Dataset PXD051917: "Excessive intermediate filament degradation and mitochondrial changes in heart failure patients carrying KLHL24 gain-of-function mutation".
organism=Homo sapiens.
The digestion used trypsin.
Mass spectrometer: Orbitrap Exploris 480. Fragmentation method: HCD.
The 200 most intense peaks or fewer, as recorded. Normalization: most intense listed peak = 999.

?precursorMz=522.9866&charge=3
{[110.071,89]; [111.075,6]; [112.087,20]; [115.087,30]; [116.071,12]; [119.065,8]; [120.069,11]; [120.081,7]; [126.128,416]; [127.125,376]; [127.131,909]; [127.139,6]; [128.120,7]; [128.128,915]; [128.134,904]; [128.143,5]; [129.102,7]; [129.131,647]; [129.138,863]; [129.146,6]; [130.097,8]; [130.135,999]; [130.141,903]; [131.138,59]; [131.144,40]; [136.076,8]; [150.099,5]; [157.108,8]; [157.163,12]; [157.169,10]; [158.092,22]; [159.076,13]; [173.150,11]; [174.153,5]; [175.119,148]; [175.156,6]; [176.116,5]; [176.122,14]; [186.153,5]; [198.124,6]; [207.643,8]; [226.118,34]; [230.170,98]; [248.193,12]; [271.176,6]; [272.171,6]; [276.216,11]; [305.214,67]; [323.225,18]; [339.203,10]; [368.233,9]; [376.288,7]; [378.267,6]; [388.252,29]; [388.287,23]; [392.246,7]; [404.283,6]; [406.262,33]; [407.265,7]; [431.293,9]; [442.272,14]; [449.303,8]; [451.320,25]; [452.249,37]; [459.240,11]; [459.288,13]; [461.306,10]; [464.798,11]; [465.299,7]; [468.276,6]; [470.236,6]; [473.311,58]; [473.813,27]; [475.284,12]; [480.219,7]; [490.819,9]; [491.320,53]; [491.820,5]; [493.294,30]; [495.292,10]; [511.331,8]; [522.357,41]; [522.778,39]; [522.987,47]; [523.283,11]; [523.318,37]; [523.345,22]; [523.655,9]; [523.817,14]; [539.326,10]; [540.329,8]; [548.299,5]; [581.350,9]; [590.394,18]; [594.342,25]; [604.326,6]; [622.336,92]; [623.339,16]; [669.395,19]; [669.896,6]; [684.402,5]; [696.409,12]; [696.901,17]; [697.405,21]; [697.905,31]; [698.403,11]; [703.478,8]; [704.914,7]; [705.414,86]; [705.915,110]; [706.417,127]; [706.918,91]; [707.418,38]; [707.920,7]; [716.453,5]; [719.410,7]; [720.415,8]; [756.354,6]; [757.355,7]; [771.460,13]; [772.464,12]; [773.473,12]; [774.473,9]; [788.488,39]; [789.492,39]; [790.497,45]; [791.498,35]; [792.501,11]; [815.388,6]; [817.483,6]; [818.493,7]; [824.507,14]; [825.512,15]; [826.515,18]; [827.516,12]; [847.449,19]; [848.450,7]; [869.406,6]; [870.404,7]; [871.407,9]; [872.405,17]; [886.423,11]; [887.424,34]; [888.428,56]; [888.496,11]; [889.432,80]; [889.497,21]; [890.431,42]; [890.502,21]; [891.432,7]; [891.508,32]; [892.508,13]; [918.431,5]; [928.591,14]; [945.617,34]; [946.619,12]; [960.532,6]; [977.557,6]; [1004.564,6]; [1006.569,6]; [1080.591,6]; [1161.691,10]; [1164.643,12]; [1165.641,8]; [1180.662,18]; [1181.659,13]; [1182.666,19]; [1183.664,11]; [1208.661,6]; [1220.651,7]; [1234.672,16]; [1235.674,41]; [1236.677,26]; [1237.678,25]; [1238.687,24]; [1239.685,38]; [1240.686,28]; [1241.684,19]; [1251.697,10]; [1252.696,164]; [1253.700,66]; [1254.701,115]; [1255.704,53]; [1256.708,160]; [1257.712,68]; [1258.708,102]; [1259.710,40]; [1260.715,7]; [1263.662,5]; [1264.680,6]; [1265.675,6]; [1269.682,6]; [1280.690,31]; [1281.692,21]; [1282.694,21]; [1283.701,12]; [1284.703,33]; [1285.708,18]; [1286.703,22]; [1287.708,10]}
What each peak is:
175.119: y1
945.617: y5
473.311: y5^2+
1161.691: y7
581.350: y7^2+
406.262: b1
493.294: b2
622.336: b3
847.449: b5
960.532: b6
157.108: y1-H2O
158.092: y1-NH3
590.394: y2-NH3
703.478: y3-NH3
928.591: y5-NH3
464.798: y5-NH3^2+
475.284: b2-H2O
604.326: b3-H2O
378.267: a1
594.342: a3
522.987: parent^3+
112.087: imm R-NH3
305.214: intact tag
126.128: reporter ion
127.125: reporter ion
127.131: reporter ion
127.139: reporter ion
128.128: reporter ion
128.134: reporter ion
128.143: reporter ion
129.131: reporter ion
129.138: reporter ion
130.135: reporter ion
130.141: reporter ion
131.138: reporter ion
131.144: reporter ion
176.122: y1 isotope
407.265: b1 isotope
465.299: y5-NH3^2+ isotope
473.813: y5^2+ isotope
523.318: parent^3+ isotope
523.655: parent^3+ 2nd isotope
623.339: b3 isotope
848.450: b5 isotope
946.619: y5 isotope
Proposed peptides:
- [+304.2071]-TSEPQLK[+304.2071]R (98%)
Formula: C56[13C]14H121N15[15N]4O20 | Calculated mass: 1565.9386 Da | Matched intensity: 69% | Backbone bonds with an ion: 6 of 7 | Neutral mass: 1565.938 Da | Order not fixed by the main ion series: P4-Q5